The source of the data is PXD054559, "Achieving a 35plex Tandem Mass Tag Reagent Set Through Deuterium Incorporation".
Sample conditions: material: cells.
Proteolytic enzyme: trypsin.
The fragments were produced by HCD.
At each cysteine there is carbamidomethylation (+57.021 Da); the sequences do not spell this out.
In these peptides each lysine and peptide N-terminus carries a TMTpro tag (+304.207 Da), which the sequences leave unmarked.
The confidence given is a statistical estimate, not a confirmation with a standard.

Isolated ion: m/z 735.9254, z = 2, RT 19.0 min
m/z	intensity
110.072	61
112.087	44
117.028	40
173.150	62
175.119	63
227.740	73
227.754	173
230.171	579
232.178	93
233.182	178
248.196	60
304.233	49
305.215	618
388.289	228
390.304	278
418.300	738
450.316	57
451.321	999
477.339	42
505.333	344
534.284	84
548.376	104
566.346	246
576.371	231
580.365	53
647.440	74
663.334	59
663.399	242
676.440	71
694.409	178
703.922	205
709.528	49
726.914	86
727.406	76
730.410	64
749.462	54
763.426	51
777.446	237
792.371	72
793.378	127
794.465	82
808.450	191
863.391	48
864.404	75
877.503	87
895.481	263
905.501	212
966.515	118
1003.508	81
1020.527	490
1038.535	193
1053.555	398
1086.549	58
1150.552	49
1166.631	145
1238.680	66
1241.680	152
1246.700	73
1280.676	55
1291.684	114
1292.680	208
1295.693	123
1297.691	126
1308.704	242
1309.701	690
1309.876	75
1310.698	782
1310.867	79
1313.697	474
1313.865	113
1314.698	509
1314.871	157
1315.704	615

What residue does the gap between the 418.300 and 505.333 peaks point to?
The observed gap, 87.033, agrees with the residue mass of serine (S), 87.032.

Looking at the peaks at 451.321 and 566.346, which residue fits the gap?
The distance between the peaks is 115.025, which fits the residue mass of aspartate (D), 115.027.

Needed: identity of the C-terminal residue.
K, lysine.

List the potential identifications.
LSASNQDK (99%)

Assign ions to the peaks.
305.215: whole tag
390.304: a1
418.300: b1
451.321: y1
477.339: a2
505.333: b2
548.376: a3
566.346: y2
576.371: b3
663.399: b4
694.409: y3
726.914: precursor-H2O^2
727.406: precursor-NH3^2
777.446: b5
808.450: y4
877.503: a6
895.481: y5
905.501: b6
966.515: y6
1003.508: b7-NH3
1020.527: b7
1053.555: y7

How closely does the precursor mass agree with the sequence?
Computed m/z 735.9240, giving +1.9 ppm error.

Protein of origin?
Outer kinetochore KNL1 complex subunit KNL1 (KNL1, Q8NG31), residues 1962 to 1969.

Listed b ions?
b1, b2, b3, b4, b5, b6 and b7.